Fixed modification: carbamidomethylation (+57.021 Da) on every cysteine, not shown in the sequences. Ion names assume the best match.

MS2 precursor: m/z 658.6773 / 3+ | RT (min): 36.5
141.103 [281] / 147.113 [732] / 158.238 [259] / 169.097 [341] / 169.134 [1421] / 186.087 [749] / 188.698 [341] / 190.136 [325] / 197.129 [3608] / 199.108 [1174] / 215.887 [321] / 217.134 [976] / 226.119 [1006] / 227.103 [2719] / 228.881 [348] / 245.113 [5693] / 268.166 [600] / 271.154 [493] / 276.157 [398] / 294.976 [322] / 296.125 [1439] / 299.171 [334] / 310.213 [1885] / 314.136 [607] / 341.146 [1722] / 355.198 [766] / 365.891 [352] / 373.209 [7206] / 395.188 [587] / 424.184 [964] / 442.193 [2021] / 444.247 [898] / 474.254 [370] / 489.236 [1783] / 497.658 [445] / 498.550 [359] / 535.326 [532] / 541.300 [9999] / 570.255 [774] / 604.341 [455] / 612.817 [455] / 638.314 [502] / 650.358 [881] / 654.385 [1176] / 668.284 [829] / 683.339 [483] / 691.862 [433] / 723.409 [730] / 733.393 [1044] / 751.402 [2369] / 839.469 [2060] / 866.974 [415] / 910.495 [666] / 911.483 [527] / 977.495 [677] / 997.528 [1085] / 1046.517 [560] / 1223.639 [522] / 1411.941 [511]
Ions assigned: {"y1": 147.113, "y2": 276.157, "y3": 373.209, "y4": 444.247, "y5": 541.300, "y5^2": 271.154, "y6": 654.385, "y8": 839.469, "y9": 910.495, "y10": 997.528, "y12": 1223.639, "b2": 197.129, "b3": 310.213, "b5": 535.326, "b6": 650.358, "b7": 751.402, "b9": 977.495, "y3-18": 355.198, "b7-18": 733.393, "b10-18": 1046.517, "a2": 169.134, "a7": 723.409, "PA-28 internal": 141.103, "PA internal": 169.097, "GQ internal": 186.087, "TP internal": 199.108, "PQ internal": 226.119, "PE internal": 227.103, "DTP-18 internal": 296.125, "GQI internal": 299.171, "DTP internal": 314.136, "PQD internal": 341.146, "PQDT internal": 442.193, "PESAGQ internal": 570.255}
Match: PVIPQDTPESAGQIPAPEK
Match probability: 0.99
PTMs: none | Precursor error: -0.3 ppm | Share of listed intensity explained: 74% | Bond coverage: 14 of 18 | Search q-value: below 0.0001 | Measured neutral mass: 1973.010 Da

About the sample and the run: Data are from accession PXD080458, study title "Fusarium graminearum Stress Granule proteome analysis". Organism: Fusarium graminearum. Sample conditions: extract: stress granule-enriched fraction. Peptides were generated by digestion with trypsin. Measured on Q Exactive.